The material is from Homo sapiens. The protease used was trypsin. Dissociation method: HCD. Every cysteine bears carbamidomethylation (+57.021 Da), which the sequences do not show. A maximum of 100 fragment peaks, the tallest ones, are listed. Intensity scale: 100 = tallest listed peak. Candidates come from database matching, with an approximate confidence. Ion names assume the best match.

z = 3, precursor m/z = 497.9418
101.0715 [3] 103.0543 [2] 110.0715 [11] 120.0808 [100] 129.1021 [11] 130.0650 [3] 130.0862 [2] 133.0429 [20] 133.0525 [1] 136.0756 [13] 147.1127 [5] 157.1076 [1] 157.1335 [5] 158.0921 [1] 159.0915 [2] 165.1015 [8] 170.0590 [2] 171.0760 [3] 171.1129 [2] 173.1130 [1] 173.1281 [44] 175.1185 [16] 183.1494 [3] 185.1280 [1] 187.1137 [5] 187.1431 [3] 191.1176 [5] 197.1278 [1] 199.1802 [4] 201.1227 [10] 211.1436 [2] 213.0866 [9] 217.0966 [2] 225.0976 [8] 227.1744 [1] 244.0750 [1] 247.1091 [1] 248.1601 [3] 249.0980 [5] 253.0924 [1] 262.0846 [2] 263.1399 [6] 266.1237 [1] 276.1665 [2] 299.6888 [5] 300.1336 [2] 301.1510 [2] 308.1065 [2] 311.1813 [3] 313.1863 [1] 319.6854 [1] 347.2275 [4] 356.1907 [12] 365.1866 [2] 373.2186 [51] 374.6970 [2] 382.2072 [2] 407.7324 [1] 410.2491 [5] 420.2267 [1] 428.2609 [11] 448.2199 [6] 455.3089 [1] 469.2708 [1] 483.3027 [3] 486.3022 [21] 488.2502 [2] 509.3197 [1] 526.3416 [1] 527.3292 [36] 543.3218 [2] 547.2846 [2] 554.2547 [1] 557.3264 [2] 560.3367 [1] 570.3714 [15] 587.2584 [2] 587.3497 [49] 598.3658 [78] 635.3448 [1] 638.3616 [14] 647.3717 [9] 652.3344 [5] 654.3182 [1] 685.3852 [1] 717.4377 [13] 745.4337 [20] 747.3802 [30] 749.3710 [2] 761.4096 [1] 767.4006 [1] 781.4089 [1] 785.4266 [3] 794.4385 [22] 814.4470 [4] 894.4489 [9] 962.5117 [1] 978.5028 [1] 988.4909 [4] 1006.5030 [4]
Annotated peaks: 175.1185 is y(1)+ +R | 276.1665 is y(2)+ +T | 373.2186 is y(3)+ +P | 187.1137 is y(3)++ | 486.3022 is y(4)+ +L | 587.3497 is y(5)+ +T | 747.3802 is y(6)+ +C | 894.4489 is y(7)+ +F | 428.2609 is b(4)+ | 527.3292 is b(5)+ +V | 598.3658 is b(6)+ +A | 299.6888 is b(6)++ | 745.4337 is b(7)+ +F | 1006.5030 is b(9)+ +CT | 157.1076 is y(1)-H2O+ | 158.0921 is y(1)-NH3+ | 356.1907 is y(3)-NH3+ | 469.2708 is y(4)-NH3+ | 365.1866 is y(6)-H2O++ | 410.2491 is b(4)-H2O+ | 509.3197 is b(5)-H2O+ | 570.3714 is a(6)+ | 717.4377 is a(7)+ | 171.1129 is int(AV) | 173.1281 is int(VT-CO) | 183.1494 is int(LP-CO) | 201.1227 is int(VT) | 211.1436 is int(LP) | 244.0750 is int(CT-H2O) | 262.0846 is int(CT) | 308.1065 is int(FC) | 120.0808 is imm. F | 133.0429 is imm. C(cam)
Likeliest peptide: RAVTVAFCTLPTR (very strong)
Modified residues: only the fixed ones | Chemical formula: C65H110N20O18S | Monoisotopic mass: 1490.8028 Da | Error: +0.5 ppm | Taxon: Homo sapiens | Observed mass: 1490.804 Da | Stretches of unproven order: R1-T4